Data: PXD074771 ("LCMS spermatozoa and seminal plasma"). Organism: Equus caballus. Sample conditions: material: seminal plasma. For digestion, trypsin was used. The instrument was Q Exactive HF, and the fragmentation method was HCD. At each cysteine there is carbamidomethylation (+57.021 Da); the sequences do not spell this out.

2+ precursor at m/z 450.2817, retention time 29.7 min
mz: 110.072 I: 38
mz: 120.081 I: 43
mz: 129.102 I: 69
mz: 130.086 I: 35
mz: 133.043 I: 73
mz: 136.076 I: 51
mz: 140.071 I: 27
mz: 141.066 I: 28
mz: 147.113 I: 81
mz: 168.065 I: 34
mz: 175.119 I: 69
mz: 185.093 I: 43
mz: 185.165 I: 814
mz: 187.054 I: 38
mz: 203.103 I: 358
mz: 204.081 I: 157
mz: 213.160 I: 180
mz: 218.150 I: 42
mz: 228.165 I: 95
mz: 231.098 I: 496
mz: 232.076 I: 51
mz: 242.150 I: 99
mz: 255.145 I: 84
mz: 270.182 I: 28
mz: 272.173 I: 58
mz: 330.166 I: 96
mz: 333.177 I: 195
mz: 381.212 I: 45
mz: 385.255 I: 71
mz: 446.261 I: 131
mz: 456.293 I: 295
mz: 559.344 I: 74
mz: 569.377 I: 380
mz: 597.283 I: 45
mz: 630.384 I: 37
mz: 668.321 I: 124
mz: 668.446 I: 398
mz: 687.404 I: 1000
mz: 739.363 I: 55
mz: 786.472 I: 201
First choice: LVGALLGEK
Confidence in the match: firm
Close rivals: n/a
Monoisotopic mass: 898.5488 Da
Matched intensity: 47%
Taxon: Equus caballus
Residues the ladder does not order: G7-E8
Fragment assignments: 129.102: y_1-H2O; 130.086: y_1-NH3; 147.113: y_1; 185.165: a_2; 213.160: b_2; 242.150: internal-GAL; 270.182: b_3; 333.177: y_3; 446.261: y_4; 559.344: y_5; 630.384: y_6; 687.404: y_7; 786.472: y_8